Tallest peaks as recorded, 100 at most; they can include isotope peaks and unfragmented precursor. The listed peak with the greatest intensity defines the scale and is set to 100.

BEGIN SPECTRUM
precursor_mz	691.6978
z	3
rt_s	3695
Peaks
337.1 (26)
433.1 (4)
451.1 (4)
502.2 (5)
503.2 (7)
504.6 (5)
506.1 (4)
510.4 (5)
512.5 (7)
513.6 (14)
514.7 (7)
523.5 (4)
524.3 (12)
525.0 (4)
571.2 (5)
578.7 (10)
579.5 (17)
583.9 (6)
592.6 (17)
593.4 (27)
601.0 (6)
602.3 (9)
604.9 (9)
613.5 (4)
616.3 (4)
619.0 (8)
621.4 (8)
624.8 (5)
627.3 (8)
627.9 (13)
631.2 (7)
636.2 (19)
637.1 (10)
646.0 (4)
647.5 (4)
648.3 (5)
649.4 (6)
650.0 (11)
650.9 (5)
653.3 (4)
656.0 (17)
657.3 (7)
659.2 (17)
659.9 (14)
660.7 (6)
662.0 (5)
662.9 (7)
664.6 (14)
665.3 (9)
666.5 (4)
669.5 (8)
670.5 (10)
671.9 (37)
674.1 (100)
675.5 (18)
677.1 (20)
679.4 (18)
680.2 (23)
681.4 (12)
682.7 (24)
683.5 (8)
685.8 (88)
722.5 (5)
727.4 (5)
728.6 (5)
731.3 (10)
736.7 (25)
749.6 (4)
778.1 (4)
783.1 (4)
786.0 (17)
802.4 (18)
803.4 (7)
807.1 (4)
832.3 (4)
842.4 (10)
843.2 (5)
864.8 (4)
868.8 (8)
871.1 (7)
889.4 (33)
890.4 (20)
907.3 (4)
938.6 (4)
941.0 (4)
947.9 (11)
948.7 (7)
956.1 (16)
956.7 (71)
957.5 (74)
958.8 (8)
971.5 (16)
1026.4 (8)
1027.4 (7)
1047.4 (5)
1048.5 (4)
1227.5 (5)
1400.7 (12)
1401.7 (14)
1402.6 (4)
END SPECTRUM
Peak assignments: 503.2 y4+ | 602.3 y5+ | 731.3 y6+ | 802.4 y7+ | 889.4 y8+ | 513.6 y9++ | 657.3 y11++ | 1400.7 y12+ | 592.6 b7++ | 636.2 b8++ | 671.9 b9++ | 736.7 b10++ | 786.0 b11++ | 842.4 b12++ | 604.9 b13+++ | 524.3 b6++ or b11+++ | 685.8 p-H2O+++ | 803.4 y7+ isotope | 890.4 y8+ isotope
Putative peptide: [+304.2071]-RPDSTWHSAEVIQSR
Chance of being right: 99%
Next best: none close
Modifications: a TMTpro tag on the N-terminus
Formula: C83[13C]7H142N26[15N]2O28
Theoretical neutral mass: 2072.0724 Da
Precursor mass error: -0.4 ppm
Intensity explained: 29%
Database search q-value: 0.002
Source protein: Histone acetyltransferase KAT8 (KAT8, Q9H7Z6)
Taxon: Homo sapiens
Observed mass: 2072.072 Da

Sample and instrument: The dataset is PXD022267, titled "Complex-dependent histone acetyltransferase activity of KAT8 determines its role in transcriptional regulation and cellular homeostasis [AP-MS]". Taxonomy: Homo sapiens. Sample conditions: strain: THP-1; material: cells, anti-FLAG immunoprecipitate; treatment: anti-FLAG pull-down; mixed bait: parental, FLAG-KANSL2, FLAG-KANSL3, FLAG-KAT8. The digest was prepared with trypsin. Spectra were recorded on Orbitrap Fusion Lumos using CID fragmentation. The fragment scans are low resolution (about ±0.5 m/z).